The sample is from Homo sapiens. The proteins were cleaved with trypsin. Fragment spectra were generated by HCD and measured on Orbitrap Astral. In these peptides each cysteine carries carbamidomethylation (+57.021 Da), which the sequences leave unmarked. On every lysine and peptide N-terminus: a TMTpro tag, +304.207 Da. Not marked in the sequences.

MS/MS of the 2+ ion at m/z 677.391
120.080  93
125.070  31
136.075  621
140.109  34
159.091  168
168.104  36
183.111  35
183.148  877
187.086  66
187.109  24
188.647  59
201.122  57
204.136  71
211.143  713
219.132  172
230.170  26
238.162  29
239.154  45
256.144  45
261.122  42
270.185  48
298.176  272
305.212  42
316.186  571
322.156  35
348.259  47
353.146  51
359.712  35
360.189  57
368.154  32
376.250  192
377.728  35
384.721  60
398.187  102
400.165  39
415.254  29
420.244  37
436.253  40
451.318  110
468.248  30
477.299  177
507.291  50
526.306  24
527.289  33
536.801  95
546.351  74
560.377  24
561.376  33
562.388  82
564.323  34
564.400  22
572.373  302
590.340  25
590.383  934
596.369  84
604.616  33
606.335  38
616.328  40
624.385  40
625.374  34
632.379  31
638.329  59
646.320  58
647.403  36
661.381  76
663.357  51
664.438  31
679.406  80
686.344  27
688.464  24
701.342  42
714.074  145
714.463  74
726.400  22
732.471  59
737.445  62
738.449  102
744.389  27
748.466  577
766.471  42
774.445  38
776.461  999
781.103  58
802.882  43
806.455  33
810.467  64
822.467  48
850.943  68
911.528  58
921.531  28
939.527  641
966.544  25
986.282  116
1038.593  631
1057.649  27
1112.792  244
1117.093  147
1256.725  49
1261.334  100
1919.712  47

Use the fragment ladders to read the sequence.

Precursor (2+) at m/z 677.391: neutral mass 1352.767 Da.

y-ion ladder, read starting at the C-terminus, from H2O plus a proton (19.018):
y2 219.132: +200.114 = a gap, perhaps L/I + S, or T + V
y3 316.186: +97.054 = P
y4 415.254: +99.068 = V
Difference between MH+ and the last y ion: 938.52 = a gap that this step does not resolve

Here is the b series, read from the N-terminus and starting from a proton (1.007):
b1 376.250: +375.243 = A with the terminal +304.21
b2 477.299: +101.049 = T
b3 590.383: +113.084 = L/I
b4 776.461: +186.078 = W
b5 939.527: +163.066 = Y
b6 1038.593: +99.066 = V
Step from the last b ion to MH+ less water: 297.17 = a gap that this step does not resolve

Reading, N- to C-terminus: ATLWYVP(200.114 Da) (unresolved stretches are given as masses). L is written for L/I.

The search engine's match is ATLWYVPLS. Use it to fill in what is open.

200.114 = LS (calculated 200.116)
The whole peptide comes to 1352.766 Da, against 1352.767 measured.

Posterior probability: 99%
Marked peaks: 136.075 -> imm Y, 159.091 -> imm W, 183.148 -> int PL-CO, 201.122 -> y2-H2O, 211.143 -> int PL, 219.132 -> y2, 298.176 -> y3-H2O, 305.212 -> cleaved tag, 316.186 -> y3, 348.259 -> a1, 360.189 -> int YVP, 376.250 -> b1, 415.254 -> y4, 477.299 -> b2, 562.388 -> a3, 572.373 -> b3-H2O, 590.383 -> b3, 748.466 -> a4, 776.461 -> b4, 911.528 -> a5, 939.527 -> b5, 1038.593 -> b6